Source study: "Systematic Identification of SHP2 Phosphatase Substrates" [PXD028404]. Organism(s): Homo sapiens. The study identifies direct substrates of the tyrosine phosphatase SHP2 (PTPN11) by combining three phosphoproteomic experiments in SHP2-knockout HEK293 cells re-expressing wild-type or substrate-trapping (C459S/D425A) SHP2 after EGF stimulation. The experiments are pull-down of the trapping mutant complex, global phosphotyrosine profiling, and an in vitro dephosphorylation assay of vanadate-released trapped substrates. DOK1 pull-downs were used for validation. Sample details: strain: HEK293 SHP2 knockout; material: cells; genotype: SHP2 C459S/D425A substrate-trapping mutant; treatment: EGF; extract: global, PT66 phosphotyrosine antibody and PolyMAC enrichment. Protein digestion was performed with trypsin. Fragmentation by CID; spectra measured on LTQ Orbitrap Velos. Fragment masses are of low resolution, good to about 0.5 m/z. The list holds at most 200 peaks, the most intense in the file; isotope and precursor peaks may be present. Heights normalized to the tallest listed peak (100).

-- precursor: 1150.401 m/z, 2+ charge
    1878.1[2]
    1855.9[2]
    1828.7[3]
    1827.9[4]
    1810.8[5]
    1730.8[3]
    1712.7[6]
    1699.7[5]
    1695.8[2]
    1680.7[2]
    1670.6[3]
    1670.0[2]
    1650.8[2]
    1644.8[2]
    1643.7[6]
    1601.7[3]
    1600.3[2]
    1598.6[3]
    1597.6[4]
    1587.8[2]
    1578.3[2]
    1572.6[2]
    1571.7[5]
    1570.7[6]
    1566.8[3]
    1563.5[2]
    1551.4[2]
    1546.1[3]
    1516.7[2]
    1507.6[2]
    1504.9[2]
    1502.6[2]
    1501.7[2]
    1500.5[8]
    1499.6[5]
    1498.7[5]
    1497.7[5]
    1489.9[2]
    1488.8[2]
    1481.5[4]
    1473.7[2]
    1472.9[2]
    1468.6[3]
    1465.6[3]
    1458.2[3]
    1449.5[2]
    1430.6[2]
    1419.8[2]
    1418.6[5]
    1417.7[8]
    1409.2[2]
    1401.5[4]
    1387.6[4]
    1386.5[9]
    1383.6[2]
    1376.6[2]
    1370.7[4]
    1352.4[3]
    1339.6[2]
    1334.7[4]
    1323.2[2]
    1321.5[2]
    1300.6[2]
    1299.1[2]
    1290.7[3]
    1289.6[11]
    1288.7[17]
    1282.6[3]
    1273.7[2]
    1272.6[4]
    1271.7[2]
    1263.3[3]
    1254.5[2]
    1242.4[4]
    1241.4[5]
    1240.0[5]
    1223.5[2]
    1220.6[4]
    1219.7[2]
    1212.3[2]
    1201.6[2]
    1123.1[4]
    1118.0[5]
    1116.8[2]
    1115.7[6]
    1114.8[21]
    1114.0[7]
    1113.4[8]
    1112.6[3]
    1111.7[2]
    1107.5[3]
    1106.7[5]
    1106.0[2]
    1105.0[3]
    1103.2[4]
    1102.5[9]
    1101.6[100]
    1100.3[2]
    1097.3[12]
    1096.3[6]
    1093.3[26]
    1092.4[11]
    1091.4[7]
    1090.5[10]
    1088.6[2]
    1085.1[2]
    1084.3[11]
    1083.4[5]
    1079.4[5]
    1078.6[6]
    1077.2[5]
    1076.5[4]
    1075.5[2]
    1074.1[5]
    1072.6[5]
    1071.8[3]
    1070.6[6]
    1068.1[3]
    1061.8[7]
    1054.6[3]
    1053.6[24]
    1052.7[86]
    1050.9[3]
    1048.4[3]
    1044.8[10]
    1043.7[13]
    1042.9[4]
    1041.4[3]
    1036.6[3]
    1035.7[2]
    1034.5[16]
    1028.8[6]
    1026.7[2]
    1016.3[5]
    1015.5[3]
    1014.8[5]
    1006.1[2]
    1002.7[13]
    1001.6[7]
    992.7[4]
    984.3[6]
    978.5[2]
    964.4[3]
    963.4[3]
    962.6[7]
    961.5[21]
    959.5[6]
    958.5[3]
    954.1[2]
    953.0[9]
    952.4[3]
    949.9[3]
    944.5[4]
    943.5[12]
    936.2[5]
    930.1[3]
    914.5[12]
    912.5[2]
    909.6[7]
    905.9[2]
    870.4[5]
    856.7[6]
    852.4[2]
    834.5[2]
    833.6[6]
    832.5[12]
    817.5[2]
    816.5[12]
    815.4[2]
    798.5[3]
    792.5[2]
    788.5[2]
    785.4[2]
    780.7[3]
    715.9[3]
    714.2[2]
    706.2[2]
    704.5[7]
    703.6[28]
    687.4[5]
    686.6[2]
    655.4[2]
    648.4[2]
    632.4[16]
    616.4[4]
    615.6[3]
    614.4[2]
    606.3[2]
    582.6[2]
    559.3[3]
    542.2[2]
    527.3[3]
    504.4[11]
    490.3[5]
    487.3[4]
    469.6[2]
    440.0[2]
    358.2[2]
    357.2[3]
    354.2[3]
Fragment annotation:
1101.6 → precursor-H3PO4²⁺
703.6 → y6
961.5 → y8
1288.7 → y11-H3PO4
632.4 → y5
914.5 → b9
832.5 → y7
943.5 → y8-H2O
816.5 → b9-H3PO4
1289.6 → y11-H3PO4+i
504.4 → y4
1090.5 → y9
1386.5 → y11
1417.7 → y12-H3PO4
704.5 → y6+i
962.6 → y8+i
1091.4 → y9+i
1570.7 → b15-H3PO4
833.6 → y7+i
1712.7 → y15-H3PO4
1643.7 → y14
1072.6 → y9-H2O
1418.6 → y12-H3PO4+i
687.4 → b8-H3PO4
1571.7 → b15-H3PO4+i
490.3 → b5
1499.6 → b14-H3PO4
1241.4 → b12-H3PO4
1810.8 → y15
1497.7 → y12-H2O
1597.6 → b14
616.4 → b7-H3PO4
1242.4 → b12-H3PO4+i
1387.6 → y11+i
1468.6 → b13
559.3 → b6-H3PO4
1598.6 → b14+i
1112.6 → b11-H3PO4
1201.6 → y10-H2O
1339.6 → b12
1219.7 → y10
817.5 → b9-H3PO4+i
1489.9 → y13-H3PO4+i
1488.8 → y13-H3PO4
1644.8 → y14+i
Matches:
1. AESSDS[+79.9663]GAES[+79.9663]EEEEAQEEVK, more likely than not
2. AESS[+79.9663]DSGAES[+79.9663]EEEEAQEEVK, less likely
3. AES[+79.9663]SDSGAES[+79.9663]EEEEAQEEVK, less likely
Same sequence; the site is what is uncertain.
Taxon: Homo sapiens | Measured neutral mass: 2298.787 Da